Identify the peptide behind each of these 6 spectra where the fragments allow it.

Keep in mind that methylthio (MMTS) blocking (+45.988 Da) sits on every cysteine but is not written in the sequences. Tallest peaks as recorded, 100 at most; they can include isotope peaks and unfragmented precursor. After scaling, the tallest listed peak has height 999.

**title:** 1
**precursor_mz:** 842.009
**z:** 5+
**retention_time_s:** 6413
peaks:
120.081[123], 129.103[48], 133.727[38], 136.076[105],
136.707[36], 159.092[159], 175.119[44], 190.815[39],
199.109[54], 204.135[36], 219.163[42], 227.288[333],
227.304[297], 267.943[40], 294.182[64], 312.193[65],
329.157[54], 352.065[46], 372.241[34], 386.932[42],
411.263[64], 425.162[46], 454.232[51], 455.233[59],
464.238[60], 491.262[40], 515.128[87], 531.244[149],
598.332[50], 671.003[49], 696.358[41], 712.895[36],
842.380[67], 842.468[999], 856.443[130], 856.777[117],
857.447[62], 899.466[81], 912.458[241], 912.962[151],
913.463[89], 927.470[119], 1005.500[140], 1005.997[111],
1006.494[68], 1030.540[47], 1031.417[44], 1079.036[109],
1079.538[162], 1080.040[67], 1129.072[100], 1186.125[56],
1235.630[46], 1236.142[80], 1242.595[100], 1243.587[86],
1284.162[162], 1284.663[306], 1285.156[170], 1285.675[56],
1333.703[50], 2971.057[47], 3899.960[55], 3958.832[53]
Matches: {"GRN[Deamidated]GVLGTGNVSDCYVPTLVFWPNELKPEKEEVPDDGK": "80%"}
Peak labels: 120.081 is Imm-F, 129.103 is y1-H2O, 136.076 is Imm-Y, 159.092 is Imm-W, 199.109 is internal PT, 204.135 is y2, 294.182 is internal PTL-H2O, 312.193 is internal PTL, 329.157 is b3, 352.065 is internal SDC, 411.263 is internal VPTL, 454.232 is internal PNEL, 455.233 is b10-H2O 2+, 464.238 is b10 2+, 515.128 is internal SDCY, 531.244 is y5, 598.332 is b6, 856.443 is y22 3+, 856.777 is y22 3+ isotope, 912.458 is y16 2+, 912.962 is y16 2+ isotope, 913.463 is y16 2+ 2nd isotope, 927.470 is b10, 1005.500 is y17 2+, 1005.997 is y17 2+ isotope, 1006.494 is y17 2+ 2nd isotope, 1079.036 is y18 2+, 1079.538 is y18 2+ isotope, 1080.040 is y18 2+ 2nd isotope, 1235.630 is y21 2+, 1236.142 is y21 2+ isotope, 1242.595 is y11, 1284.162 is y22 2+, 1284.663 is y22 2+ isotope, 1285.156 is y22 2+ 2nd isotope, 1333.703 is y23 2+

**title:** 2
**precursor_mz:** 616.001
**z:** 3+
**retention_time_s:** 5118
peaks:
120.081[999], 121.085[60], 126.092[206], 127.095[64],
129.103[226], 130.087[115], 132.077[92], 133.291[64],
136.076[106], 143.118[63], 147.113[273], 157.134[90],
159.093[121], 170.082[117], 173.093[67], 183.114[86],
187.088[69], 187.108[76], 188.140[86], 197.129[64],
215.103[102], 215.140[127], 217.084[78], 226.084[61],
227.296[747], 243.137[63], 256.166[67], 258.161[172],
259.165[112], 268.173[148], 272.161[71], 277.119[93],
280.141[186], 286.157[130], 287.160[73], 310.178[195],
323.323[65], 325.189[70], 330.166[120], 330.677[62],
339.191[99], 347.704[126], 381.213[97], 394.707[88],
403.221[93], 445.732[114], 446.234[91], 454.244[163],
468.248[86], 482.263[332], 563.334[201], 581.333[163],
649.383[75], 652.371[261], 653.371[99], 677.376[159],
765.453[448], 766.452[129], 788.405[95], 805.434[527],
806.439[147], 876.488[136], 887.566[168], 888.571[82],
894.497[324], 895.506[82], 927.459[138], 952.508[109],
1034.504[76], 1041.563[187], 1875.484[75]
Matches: {"AAHLGLNQFELAVTAYK": "99%"}
Share of listed intensity explained: 60%
Peak labels: 120.081 is Imm-F, 121.085 is Imm-F isotope, 129.103 is y1-H2O, 130.087 is y1-NH3, 136.076 is Imm-Y, 147.113 is y1, 173.093 is internal TA, 215.140 is internal EL-CO, 243.137 is internal EL, 272.161 is internal AVT, 277.119 is internal FE, 280.141 is b3, 310.178 is y2, 330.677 is b7-NH3 2+, 339.191 is b7 2+, 381.213 is y3, 394.707 is b8-NH3 2+, 403.221 is b8 2+, 482.263 is y4, 563.334 is b6, 581.333 is y5, 649.383 is a7, 652.371 is y6, 653.371 is y6 isotope, 677.376 is b7, 765.453 is y7, 766.452 is y7 isotope, 788.405 is b8-NH3, 805.434 is b8, 806.439 is b8 isotope, 876.488 is y8-H2O, 894.497 is y8, 895.506 is y8 isotope, 952.508 is b9, 1041.563 is y9

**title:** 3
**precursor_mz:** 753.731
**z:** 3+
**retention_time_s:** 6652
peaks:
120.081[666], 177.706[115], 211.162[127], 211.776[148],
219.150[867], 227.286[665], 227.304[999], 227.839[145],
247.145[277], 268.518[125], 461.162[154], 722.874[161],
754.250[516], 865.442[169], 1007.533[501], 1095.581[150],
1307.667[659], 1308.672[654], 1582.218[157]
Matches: {"FVALVN[Deamidated]GLHPDSTEFPLFVR": "80%"}
Peak labels: 120.081 is Imm-F, 219.150 is a2, 247.145 is b2, 722.874 is y12 2+, 865.442 is y15 2+, 1095.581 is y9, 1307.667 is y11, 1308.672 is y11 isotope

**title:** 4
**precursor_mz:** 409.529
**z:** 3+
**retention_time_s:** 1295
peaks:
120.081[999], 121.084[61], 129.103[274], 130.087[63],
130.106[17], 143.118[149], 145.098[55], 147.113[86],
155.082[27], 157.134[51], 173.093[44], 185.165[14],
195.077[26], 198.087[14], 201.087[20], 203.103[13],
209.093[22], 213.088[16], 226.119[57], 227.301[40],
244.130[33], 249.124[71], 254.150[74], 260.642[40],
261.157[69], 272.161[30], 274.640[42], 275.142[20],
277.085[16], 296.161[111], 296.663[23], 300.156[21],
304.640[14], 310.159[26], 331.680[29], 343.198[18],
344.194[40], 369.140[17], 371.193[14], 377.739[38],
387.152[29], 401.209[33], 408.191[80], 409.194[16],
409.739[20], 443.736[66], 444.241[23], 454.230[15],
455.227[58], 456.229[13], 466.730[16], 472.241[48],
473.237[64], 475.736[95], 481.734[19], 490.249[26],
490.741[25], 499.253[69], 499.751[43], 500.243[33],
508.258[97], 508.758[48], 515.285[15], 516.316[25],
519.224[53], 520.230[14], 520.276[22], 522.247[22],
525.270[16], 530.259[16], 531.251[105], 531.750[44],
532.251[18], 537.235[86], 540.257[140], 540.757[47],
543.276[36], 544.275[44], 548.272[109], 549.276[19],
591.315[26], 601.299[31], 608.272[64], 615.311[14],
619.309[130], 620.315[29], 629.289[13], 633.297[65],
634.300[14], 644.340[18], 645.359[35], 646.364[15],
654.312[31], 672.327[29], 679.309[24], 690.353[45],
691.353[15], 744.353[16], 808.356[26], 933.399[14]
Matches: {"FEK[Methyl]EAAEM[Oxidation]NK": "85%"}
Share of listed intensity explained: 68%
Peak labels: 120.081 is Imm-F, 121.084 is Imm-F isotope, 129.103 is y1-H2O, 130.087 is y1-NH3, 130.106 is y1-H2O isotope, 147.113 is y1, 173.093 is internal EA-CO, 201.087 is internal EA, 244.130 is y2-NH3, 249.124 is a2, 254.150 is internal EK[Methyl]-H2O, 261.157 is y2, 272.161 is internal EK[Methyl], 274.640 is b4 2+, 275.142 is b4 2+ isotope, 277.085 is internal EM[Oxidation], 304.640 is y5 2+, 310.159 is b5 2+, 343.198 is internal K[Methyl]EA, 344.194 is y3-CH4SO, 443.736 is y8-CH4SO 2+, 444.241 is y8-CH4SO 2+ isotope, 466.730 is y8-H2O 2+, 472.241 is internal EK[Methyl]EA, 473.237 is y4-CH4SO, 475.736 is y8 2+, 508.258 is y9-CH4SO 2+, 508.758 is y9-CH4SO 2+ isotope, 519.224 is y4-H2O, 520.230 is y4-H2O isotope, 520.276 is a4, 530.259 is b4-H2O, 531.251 is b4-NH3, 532.251 is b4-NH3 isotope, 537.235 is y4, 540.257 is y9 2+, 540.757 is y9 2+ isotope, 544.275 is y5-CH4SO, 548.272 is b4, 549.276 is b4 isotope, 591.315 is a5, 601.299 is b5-H2O, 608.272 is y5, 615.311 is y6-CH4SO, 619.309 is b5, 620.315 is b5 isotope, 679.309 is y6, 690.353 is b6, 691.353 is b6 isotope, 744.353 is y7-CH4SO, 808.356 is y7

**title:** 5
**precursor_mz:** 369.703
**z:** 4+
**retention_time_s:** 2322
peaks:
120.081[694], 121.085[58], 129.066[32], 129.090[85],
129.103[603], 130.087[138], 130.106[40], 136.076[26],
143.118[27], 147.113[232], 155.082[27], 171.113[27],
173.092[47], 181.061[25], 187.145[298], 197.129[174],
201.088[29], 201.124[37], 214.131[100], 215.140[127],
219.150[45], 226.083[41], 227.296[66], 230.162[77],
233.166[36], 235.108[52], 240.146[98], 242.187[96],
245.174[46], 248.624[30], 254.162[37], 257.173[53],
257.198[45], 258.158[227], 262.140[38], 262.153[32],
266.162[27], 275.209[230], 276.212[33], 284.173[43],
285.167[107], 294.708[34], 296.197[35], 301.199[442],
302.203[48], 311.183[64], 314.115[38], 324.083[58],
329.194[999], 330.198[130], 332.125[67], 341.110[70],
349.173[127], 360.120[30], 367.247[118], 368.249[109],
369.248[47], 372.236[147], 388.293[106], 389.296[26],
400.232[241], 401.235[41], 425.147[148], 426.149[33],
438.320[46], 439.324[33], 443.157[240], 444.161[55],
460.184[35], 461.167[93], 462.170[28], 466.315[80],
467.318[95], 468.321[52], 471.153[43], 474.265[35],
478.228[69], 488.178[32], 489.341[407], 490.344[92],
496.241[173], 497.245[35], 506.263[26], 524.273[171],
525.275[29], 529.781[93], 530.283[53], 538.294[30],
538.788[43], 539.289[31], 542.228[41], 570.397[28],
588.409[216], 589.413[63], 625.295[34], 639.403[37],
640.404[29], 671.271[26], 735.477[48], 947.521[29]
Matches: {"RTAAEN[Ammonia-loss]DFVTLKK": "75%"}
Peak labels: 120.081 is Imm-F, 121.085 is Imm-F isotope, 129.103 is y1-H2O, 130.087 is y1-NH3, 130.106 is y1-H2O isotope, 147.113 is y1, 155.082 is internal TA-H2O, 173.092 is internal TA, 187.145 is internal TL-CO, 197.129 is internal TL-H2O, 201.088 is internal AE, 201.124 is internal VT, 215.140 is internal TL, 230.162 is a2, 240.146 is b2-H2O, 242.187 is internal LK, 245.174 is y4 2+, 257.198 is y2-H2O, 258.158 is b2, 275.209 is y2, 276.212 is y2 isotope, 284.173 is y7 3+, 294.708 is y5 2+, 301.199 is a3, 302.203 is a3 isotope, 311.183 is b3-H2O, 329.194 is b3, 330.198 is b3 isotope, 360.120 is internal N[Ammonia-loss]DF, 372.236 is a4, 388.293 is y3, 389.296 is y3 isotope, 400.232 is b4, 401.235 is b4 isotope, 474.265 is y8 2+, 489.341 is y4, 490.344 is y4 isotope, 529.781 is y9-H2O 2+, 530.283 is y9-H2O 2+ isotope, 538.788 is y9 2+, 539.289 is y9 2+ isotope, 570.397 is y5-H2O, 588.409 is y5, 589.413 is y5 isotope, 735.477 is y6, 947.521 is y8

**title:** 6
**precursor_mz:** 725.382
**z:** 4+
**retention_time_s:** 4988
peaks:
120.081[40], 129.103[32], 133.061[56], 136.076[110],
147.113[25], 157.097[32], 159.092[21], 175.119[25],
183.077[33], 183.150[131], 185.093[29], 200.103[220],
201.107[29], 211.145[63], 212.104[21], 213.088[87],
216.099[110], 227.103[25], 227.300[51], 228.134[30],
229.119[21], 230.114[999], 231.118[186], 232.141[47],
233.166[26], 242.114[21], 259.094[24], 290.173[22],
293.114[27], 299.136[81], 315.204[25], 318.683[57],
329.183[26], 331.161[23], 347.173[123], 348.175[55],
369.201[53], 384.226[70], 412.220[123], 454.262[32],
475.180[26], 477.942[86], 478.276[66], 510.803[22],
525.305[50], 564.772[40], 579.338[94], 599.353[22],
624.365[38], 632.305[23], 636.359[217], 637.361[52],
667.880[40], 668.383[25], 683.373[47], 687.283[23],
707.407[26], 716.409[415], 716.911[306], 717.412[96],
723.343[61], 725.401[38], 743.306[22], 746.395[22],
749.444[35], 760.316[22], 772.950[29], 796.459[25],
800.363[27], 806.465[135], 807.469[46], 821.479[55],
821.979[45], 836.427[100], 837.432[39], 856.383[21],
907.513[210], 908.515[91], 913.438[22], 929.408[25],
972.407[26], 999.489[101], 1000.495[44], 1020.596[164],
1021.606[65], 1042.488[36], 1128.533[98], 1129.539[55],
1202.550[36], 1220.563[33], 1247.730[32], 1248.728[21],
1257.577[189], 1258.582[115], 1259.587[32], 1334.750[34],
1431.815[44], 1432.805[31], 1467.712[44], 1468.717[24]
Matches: {"SQLAGHELYEEPLPSGGIITGIGPIHGR": "99%"}
Share of listed intensity explained: 63%; Taxon: Arabidopsis thaliana
Peak labels: 136.076 is Imm-Y, 157.097 is internal PS-CO, 175.119 is y1, 183.150 is internal PL-CO, 185.093 is internal PS, 211.145 is internal PL, 216.099 is b2, 227.103 is internal EP, 228.134 is internal GGI, 232.141 is y2, 242.114 is internal PSG, 259.094 is internal EE, 290.173 is y5 2+, 293.114 is internal YE, 299.136 is internal PSGG, 318.683 is y6 2+, 329.183 is b3, 369.201 is y3, 412.220 is internal PSGGI, 454.262 is y9 2+, 477.942 is y15 3+, 478.276 is y15 3+ isotope, 510.803 is y10 2+, 525.305 is internal PSGGII, 564.772 is b10 2+, 579.338 is y5, 624.365 is y13 2+, 636.359 is y6, 637.361 is y6 isotope, 667.880 is y14 2+, 668.383 is y14 2+ isotope, 707.407 is y15-H2O 2+, 716.409 is y15 2+, 716.911 is y15 2+ isotope, 717.412 is y15 2+ 2nd isotope, 723.343 is b7, 749.444 is y7, 772.950 is y16 2+, 806.465 is y8, 807.469 is y8 isotope, 821.479 is y17 2+, 821.979 is y17 2+ isotope, 836.427 is b8, 837.432 is b8 isotope, 907.513 is y9, 908.515 is y9 isotope, 999.489 is b9, 1000.495 is b9 isotope, 1020.596 is y10, 1021.606 is y10 isotope, 1128.533 is b10, 1129.539 is b10 isotope, 1247.730 is y13, 1248.728 is y13 isotope, 1257.577 is b11, 1258.582 is b11 isotope, 1259.587 is b11 2nd isotope, 1334.750 is y14, 1431.815 is y15, 1467.712 is b13, 1468.717 is b13 isotope

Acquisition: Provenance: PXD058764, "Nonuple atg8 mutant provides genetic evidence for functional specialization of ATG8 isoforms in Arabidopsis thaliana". Taxonomy: Arabidopsis thaliana. Seedlings in ½ MS or nitrogen-free ½ MS overnight, 50 µM biotin 1 h; streptavidin pull-down, on-bead trypsin digestion; nanoLC C18 120 min gradient, Orbitrap Exploris 480 DDA with FAIMS (CV −45/−60/−75 V). Sample details: strain: Col-0; material: seedlings, 7-day-old; extract: streptavidin pull-down of biotinylated proteins, on-bead trypsin digest. Proteolysis was carried out with trypsin. Instrument and fragmentation method: Orbitrap Exploris 480, HCD.